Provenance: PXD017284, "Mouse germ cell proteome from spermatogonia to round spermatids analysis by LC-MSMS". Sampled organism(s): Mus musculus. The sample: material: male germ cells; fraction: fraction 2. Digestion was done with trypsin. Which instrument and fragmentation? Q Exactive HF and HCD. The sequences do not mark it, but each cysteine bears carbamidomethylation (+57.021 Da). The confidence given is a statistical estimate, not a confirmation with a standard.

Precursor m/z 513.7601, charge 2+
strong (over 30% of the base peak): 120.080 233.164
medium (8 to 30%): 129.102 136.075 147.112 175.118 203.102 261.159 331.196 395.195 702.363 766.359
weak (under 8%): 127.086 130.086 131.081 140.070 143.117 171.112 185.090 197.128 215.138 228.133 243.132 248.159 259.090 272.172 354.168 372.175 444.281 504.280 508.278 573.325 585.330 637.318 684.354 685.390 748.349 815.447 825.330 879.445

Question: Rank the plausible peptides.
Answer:
#1 FLEEIM(+15.99)TK | 99%

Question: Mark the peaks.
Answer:
- imm F, 120.080
- y1-H2O, 129.102
- y1-NH3, 130.086
- y1, 147.112
- internal LE-CO, 215.138
- a2, 233.164
- internal LE, 243.132
- y2, 248.159
- internal EE, 259.090
- b2, 261.159
- y3-CH4SO, 331.196
- internal LEE, 372.175
- y3, 395.195
- y4-CH4SO, 444.281
- y4, 508.278
- y5-CH4SO, 573.325
- y5, 637.318
- y6-CH4SO, 702.363
- y6-H2O, 748.349
- y6, 766.359
- y7-CH4SO, 815.447
- y7, 879.445

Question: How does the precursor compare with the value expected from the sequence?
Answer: The calculated m/z comes out at 513.7624, for an error of -4.6 ppm.

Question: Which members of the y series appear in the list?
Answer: y1, y2, y3, y4, y5, y6 and y7.